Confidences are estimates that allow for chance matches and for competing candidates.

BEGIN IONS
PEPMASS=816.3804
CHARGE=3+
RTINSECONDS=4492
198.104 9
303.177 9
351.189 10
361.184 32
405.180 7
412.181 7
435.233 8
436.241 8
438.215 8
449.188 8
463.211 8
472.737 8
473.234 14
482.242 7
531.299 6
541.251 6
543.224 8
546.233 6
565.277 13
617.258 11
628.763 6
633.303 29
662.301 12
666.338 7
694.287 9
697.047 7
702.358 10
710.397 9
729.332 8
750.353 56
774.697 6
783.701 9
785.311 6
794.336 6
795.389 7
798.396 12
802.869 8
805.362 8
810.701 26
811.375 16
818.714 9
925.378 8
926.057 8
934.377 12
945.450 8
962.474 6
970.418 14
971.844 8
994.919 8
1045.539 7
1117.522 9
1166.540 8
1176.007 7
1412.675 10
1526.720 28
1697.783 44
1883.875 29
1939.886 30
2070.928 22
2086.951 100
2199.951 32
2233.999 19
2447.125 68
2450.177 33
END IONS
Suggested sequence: VNFFGNAGNNFGT(-18.01)YFNNGNIQR
Chance of being right: 0.85
Not ruled out: anything else (prob. 0.15)
Mods: dehydration on T13
Calculated mass: 2446.1203 Da
Mass error: -0.4 ppm
Share of listed intensity explained: 55%
Bond coverage: 11 of 21
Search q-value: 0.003
Taxon: Flavobacterium johnsoniae
Neutral mass: 2446.119 Da
Assigned peaks: y2 at 303.177, y6 2+ at 351.189, y8 at 962.474, y11 2+ at 633.303, y12 at 1412.675, y13 at 1526.720, y15 at 1697.783, y18 at 1939.886, y19 at 2086.951, y20 at 2233.999, y20 2+ at 1117.522, b3 at 361.184, b5 at 565.277, b7 at 750.353, y7-NH3 at 798.396, y8-NH3 at 945.450, y8-NH3 2+ at 473.234, b6-NH3 at 662.301, prec-NH3 3+ at 810.701, prec at 2447.125

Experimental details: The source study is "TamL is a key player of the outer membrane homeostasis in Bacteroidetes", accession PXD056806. The sample is from Flavobacterium johnsoniae. Sample details: medium: CYE medium. The sample was digested using trypsin. Measurements were performed with timsTOF Pro as the instrument.